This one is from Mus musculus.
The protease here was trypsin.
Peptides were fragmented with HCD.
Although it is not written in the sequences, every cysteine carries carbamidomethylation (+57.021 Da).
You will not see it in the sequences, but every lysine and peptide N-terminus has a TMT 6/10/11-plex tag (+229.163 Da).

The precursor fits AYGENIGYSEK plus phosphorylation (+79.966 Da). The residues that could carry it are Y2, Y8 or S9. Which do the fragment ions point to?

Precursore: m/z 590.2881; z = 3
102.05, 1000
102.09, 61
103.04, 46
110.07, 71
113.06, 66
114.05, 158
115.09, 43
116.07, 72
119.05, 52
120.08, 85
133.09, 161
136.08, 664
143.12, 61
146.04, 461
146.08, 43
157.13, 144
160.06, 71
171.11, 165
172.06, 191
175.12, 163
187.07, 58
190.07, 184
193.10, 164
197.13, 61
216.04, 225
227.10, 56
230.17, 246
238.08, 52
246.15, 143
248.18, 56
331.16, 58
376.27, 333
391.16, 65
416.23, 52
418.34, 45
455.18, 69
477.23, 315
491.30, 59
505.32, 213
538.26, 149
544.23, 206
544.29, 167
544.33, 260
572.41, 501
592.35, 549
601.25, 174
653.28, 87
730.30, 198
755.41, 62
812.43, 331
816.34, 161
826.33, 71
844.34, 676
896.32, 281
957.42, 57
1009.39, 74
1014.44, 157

With the modification on Y2 there is a fit to b(2)+ at 544.23, y(5)+ at 812.43 and b(5)+ at 844.34; with it on Y8 there is not. There is a fit between y(3)+ at 592.35, y(5)+ at 812.43 and b(5)+ at 844.34 and Y2, and none between y(3)+ at 592.35, y(5)+ at 812.43 and b(5)+ at 844.34 and S9. The modified residue is Y2: AY[+79.9663]GENIGYSEK.

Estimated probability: 0.99
Ions assigned: {"376.27": "y(1)+ +K", "505.32": "y(2)+ +E", "592.35": "y(3)+ +S", "755.41": "y(4)+ +Y", "812.43": "y(5)+ +G", "544.23": "b(2)+ +AY[+79.9663]", "601.25": "b(3)+ +G", "730.30": "b(4)+ +E", "844.34": "b(5)+ +N", "957.42": "b(6)+ +I", "1014.44": "b(7)+ +G", "826.33": "b(5)-H2O+", "816.34": "a(5)+", "102.05": "E immonium", "136.08": "Y immonium", "216.04": "Y(ph) immonium", "230.17": "whole tag"}